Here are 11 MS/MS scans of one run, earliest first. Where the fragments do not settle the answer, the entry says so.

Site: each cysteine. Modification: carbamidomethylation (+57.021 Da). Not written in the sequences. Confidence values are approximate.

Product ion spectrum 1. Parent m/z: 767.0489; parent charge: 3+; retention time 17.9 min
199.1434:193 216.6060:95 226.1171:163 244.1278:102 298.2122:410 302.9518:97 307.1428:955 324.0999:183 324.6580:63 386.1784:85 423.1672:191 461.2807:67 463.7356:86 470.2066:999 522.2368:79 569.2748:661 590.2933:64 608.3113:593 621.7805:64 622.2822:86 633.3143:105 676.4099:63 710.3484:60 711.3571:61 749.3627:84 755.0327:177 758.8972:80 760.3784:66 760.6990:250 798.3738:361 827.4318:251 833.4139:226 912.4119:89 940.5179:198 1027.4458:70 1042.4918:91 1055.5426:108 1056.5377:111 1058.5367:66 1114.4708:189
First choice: KSNTTTPAGQASLDKPNSGSSLH with an M+1 precursor
Assignment confidence: 0.60
Marked peaks: internal PAG (226.1171), y9^2+ (463.7356), y6-H2O (569.2748), b6 (633.3143), y15^2+ (749.3627), precursor-H2O^3+ (760.6990), y8 (798.3738), y17^2+ (833.4139)

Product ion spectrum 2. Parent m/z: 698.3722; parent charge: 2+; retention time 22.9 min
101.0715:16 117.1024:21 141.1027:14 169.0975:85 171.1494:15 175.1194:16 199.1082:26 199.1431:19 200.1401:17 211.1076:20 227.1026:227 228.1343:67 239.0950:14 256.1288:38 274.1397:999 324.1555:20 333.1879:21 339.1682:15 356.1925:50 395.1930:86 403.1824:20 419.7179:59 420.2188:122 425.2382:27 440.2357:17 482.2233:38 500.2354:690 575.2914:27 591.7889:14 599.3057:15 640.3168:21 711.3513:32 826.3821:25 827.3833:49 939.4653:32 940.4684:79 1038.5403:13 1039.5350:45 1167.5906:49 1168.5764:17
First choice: VQQVLDAAEAHGR with an M+2 precursor
Assignment confidence: 0.90
Modifications: none
Elemental formula: C58H96N20O20
Residues whose order the peaks leave open: V1-Q2, A8-E9, A10-G12
Marked peaks: imm(Q) (101.0715), y1 (175.1194), a2 (200.1401), b2-NH3 (211.1076), b2 (228.1343), b3-NH3 (339.1682), b3 (356.1925), y4 (440.2357), y11-NH3^2+ (575.2914), y6 (640.3168), y7 (711.3513), y8 (826.3821), y8 isotope (827.3833), y9 (939.4653), y9 isotope (940.4684), y10 (1038.5403), y10 isotope (1039.5350)

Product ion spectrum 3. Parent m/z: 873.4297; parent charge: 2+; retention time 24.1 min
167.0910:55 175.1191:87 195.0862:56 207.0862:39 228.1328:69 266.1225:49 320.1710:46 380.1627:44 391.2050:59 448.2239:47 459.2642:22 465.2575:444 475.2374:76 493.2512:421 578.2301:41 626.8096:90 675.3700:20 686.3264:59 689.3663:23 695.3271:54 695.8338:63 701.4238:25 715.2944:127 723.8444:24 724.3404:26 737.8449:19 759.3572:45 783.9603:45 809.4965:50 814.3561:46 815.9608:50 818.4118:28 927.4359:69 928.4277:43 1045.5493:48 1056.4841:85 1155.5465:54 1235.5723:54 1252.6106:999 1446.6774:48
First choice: GGIAGHPVELVHCNER with an M+1 precursor
Assignment confidence: 0.99
Modifications: only the fixed ones
Elemental formula: C73H117N25O23S
Residues whose order the peaks leave open: G1-I3, C13-E15
Marked peaks: internal GH-CO (167.0910), y1 (175.1191), internal GH (195.0862), b3 (228.1328), internal AGH (266.1225), internal GHPV (391.2050), a6 (465.2575), b6-H2O (475.2374), b6 (493.2512), y4 (578.2301), y10^2+ (626.8096), y11-H2O^2+ (686.3264), b8 (689.3663), y11^2+ (695.3271), y11^2+ isotope (695.8338), y5 (715.2944), y12^2+ (723.8444), y12^2+ isotope (724.3404), y13^2+ (759.3572), y6 (814.3561), b9 (818.4118), y7 (927.4359), y8 (1056.4841), y9 (1155.5465), y10-NH3 (1235.5723), y10 (1252.6106), y12 (1446.6774)

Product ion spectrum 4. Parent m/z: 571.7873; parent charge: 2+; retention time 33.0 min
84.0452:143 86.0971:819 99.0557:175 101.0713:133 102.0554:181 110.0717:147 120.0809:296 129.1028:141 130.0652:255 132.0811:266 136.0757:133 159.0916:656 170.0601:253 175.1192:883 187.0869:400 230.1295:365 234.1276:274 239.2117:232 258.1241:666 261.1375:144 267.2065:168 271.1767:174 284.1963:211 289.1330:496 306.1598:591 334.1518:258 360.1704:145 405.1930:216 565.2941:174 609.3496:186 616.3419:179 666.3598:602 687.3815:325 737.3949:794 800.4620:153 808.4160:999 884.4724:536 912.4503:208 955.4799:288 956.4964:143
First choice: WFAATTTTSR with an M+1 precursor
Assignment confidence: 0.99
Modifications: none
Elemental formula: C51H76N14O16
Residues whose order the peaks leave open: A4-T5, T6-S9
Marked peaks: imm(F) (120.0809), imm(W) (159.0916), y1 (175.1192), a2 (306.1598), b2 (334.1518), b3 (405.1930), y5 (565.2941), y8 (808.4160), y9 (955.4799)

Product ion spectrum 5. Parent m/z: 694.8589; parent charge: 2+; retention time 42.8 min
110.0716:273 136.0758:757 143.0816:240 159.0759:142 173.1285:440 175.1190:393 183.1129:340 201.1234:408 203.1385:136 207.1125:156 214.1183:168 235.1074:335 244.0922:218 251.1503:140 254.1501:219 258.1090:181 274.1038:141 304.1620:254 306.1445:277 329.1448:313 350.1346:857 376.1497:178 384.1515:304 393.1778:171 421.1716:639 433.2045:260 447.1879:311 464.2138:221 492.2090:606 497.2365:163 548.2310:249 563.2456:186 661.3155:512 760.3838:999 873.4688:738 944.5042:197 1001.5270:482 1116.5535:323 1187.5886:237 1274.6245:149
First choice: LSADGAIVLDEER with an M+1 precursor
Assignment confidence: 0.99
Modifications: none
Elemental formula: C58H98N16O23
Residues whose order the peaks leave open: none
Marked peaks: internal SA (159.0759), a2 (173.1285), y1 (175.1190), b2-H2O (183.1129), b2 (201.1234), internal ADG (244.0922), b3-H2O (254.1501), internal SAD (274.1038), y2 (304.1620), y3 (433.2045), b6-H2O (497.2365), y4 (548.2310), y5 (661.3155), y6 (760.3838), y7 (873.4688), y8 (944.5042), y9 (1001.5270), y10 (1116.5535), y11 (1187.5886), y12 (1274.6245)

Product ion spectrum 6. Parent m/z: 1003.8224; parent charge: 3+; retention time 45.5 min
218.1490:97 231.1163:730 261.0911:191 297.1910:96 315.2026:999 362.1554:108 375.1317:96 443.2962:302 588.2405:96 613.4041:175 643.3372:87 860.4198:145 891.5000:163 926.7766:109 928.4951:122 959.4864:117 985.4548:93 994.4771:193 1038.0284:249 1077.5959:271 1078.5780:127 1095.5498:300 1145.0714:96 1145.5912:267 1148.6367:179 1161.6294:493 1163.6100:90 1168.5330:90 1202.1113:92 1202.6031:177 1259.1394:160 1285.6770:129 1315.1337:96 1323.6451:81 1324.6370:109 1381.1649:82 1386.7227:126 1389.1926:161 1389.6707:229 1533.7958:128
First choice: MVMENNVDGYHALFTHASVYDAVKPAK with an M+2 precursor
Assignment confidence: 0.98
Modifications: none
Elemental formula: C134H203N35O40S2
Residues whose order the peaks leave open: M1-V2, G9-L13, S18-V19, Y20-D21, A22-V23, A26-K27
Marked peaks: y2 (218.1490), b2 (231.1163), internal ME (261.0911), y3-H2O (297.1910), y3 (315.2026), b3 (362.1554), internal MEN (375.1317), y4 (443.2962), y6 (613.4041), y12^2+ (643.3372), y8 (891.5000), y19^2+ (1038.0284), y10 (1077.5959), y20^2+ (1095.5498), y21^2+ (1145.0714), y11 (1148.6367), y22^2+ (1202.1113), y22^2+ isotope (1202.6031), y23^2+ (1259.1394), y12 (1285.6770), y24-NH3^2+ (1315.1337), y24^2+ (1323.6451), y13 (1386.7227), y25^2+ (1389.1926), y14 (1533.7958)

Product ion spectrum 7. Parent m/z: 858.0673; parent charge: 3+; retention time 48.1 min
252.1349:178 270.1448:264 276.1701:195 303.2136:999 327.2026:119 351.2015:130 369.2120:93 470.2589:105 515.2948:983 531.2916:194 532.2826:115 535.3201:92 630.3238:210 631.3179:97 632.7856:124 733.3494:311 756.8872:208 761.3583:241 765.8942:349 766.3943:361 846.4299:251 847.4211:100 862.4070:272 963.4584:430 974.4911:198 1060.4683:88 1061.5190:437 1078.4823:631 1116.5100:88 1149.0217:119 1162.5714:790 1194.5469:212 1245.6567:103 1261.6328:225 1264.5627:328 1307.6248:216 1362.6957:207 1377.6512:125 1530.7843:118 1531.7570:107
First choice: FKGLGEM[+15.9949]NATELWDTTMDPDKR with an M+1 precursor
Assignment confidence: 0.90
Modifications: oxidation on M7
Elemental formula: C110H171N29O38S2
Residues whose order the peaks leave open: F1-K2, G3-E11, P19-D20, K21-R22
Marked peaks: b2 (276.1701), y2 (303.2136), y4 (515.2948), y5 (630.3238), y10^2+ (632.7856), y6 (761.3583), y7 (862.4070), y8 (963.4584), y9-H2O (1060.4683), y9 (1078.4823), b11 (1194.5469), y10 (1264.5627), b12 (1307.6248), y11 (1377.6512)

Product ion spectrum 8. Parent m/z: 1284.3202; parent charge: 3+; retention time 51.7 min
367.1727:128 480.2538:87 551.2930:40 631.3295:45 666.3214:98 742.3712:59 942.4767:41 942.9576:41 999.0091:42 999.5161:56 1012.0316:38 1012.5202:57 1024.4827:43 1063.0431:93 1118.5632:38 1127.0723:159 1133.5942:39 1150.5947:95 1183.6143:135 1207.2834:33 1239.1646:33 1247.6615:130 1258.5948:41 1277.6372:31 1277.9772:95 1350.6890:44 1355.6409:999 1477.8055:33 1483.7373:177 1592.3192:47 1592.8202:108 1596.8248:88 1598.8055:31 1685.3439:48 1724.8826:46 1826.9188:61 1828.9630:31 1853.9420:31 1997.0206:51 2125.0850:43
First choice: TQHLADQTVRPTTTFEGLQQLKPSFYTEQWAAR with an M+2 precursor
Assignment confidence: 0.99
Modifications: none
Elemental formula: C172H262N48O53
Residues whose order the peaks leave open: T1-Q2, Q7-R10, T12-E16, S24-F25, Y26-E28, Q29-R33
Marked peaks: b3 (367.1727), b4 (480.2538), b5 (551.2930), y5 (631.3295), b6 (666.3214), y12^2+ (742.3712), b17^2+ (942.4767), b18^2+ (999.0091), b18^2+ isotope (999.5161), y17^2+ (1012.0316), y8 (1024.4827), b19^2+ (1063.0431), b20-NH3^2+ (1118.5632), b20^2+ (1127.0723), b10 (1150.5947), b21^2+ (1183.6143), y31^3+ (1207.2834), b22-NH3^2+ (1239.1646), b11 (1247.6615), y10 (1258.5948), precursor-H2O^3+ (1277.6372), precursor-NH3^3+ (1277.9772), y11 (1355.6409), y12 (1483.7373), y27^2+ (1592.3192), y27^2+ isotope (1592.8202), y13 (1596.8248), y29^2+ (1685.3439), y14 (1724.8826), b16 (1826.9188), b18 (1997.0206), b19 (2125.0850)

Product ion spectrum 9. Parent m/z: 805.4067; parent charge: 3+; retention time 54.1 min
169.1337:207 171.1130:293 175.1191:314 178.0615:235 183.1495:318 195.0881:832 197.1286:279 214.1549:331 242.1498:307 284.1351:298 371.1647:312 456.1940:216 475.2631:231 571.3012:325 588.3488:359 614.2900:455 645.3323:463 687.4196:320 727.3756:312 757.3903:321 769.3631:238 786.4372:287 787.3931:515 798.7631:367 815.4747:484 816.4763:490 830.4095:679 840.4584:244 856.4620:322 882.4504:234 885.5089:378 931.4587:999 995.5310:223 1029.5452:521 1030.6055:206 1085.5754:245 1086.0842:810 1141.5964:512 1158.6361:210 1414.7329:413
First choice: AVLGM[+15.9949]ADVVVAN[+0.9840]DPITGQGANNAAK with an M+1 precursor
Assignment confidence: 0.55
Marked peaks: b2 (171.1130), internal QGAN (371.1647), y12^2+ (571.3012), y7 (645.3323), y9 (830.4095), y10 (931.4587), y12 (1141.5964)

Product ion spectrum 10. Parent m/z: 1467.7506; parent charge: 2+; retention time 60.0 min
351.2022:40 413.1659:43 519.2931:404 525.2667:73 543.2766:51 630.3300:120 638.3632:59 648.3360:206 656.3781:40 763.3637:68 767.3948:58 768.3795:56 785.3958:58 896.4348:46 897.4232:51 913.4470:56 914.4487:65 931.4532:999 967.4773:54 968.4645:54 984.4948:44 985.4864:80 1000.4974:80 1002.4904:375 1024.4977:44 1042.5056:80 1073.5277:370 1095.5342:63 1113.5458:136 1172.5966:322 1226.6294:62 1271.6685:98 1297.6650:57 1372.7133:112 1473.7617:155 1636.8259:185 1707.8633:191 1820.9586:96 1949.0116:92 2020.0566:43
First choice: EVVNTLEEAGALAYTTVVAAPADEPAGFK with an M+1 precursor
Assignment confidence: 0.99
Modifications: none
Elemental formula: C131H205N31O45
Residues whose order the peaks leave open: E1-T5, L6-E8, P21-A22, P25-A26, G27-K29
Marked peaks: y3 (351.2022), internal PADE (413.1659), y5 (519.2931), b5-H2O (525.2667), b5 (543.2766), y6-H2O (630.3300), y6 (648.3360), y7 (763.3637), b7-H2O (767.3948), b7-NH3 (768.3795), b8-H2O (896.4348), b8-NH3 (897.4232), y9-H2O (913.4470), b8 (914.4487), y9 (931.4532), b9-H2O (967.4773), b9-NH3 (968.4645), b9 (985.4864), y10 (1002.4904), b10-H2O (1024.4977), b10 (1042.5056), y11 (1073.5277), b11-H2O (1095.5342), b11 (1113.5458), y12 (1172.5966), b12 (1226.6294), y13 (1271.6685), b13 (1297.6650), y14 (1372.7133), y15 (1473.7617), y16 (1636.8259), y17 (1707.8633), y18 (1820.9586), y20 (1949.0116), y21 (2020.0566)

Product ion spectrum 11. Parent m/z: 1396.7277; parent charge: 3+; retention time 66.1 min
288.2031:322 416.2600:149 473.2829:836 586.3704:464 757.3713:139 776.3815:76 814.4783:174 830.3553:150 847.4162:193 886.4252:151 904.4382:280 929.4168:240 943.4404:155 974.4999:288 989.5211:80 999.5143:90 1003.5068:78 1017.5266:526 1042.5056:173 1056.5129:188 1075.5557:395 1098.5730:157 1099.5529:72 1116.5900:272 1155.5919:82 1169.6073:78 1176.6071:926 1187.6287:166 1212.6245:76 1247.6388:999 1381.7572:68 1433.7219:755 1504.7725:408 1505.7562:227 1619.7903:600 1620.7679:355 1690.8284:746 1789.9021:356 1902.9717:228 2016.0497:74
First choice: FLSADELAGIVAATDAVEGDLLLLVADAWATTCEVLGQLR with an M+1 precursor
Assignment confidence: 0.99
Modifications: only the fixed ones
Elemental formula: C186H300N46O61S
Residues whose order the peaks leave open: F1-L7, A13-L22, E34-V35, L39-R40
Marked peaks: y2 (288.2031), y3 (416.2600), y4 (473.2829), y5 (586.3704), b7 (776.3815), y7 (814.4783), b8 (847.4162), b9-H2O (886.4252), b9 (904.4382), y8 (974.4999), b10-H2O (999.5143), b10 (1017.5266), y9 (1075.5557), b11-H2O (1098.5730), b11 (1116.5900), b12-H2O (1169.6073), y10 (1176.6071), b12 (1187.6287), y11 (1247.6388), y12 (1433.7219), y13 (1504.7725), y14 (1619.7903), y15 (1690.8284), y16 (1789.9021), y17 (1902.9717), y18 (2016.0497)

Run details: Sample species: Frankia alni ACN14a. The sample: strain: ACN14a. The digest was prepared with trypsin. MS used: Q Exactive.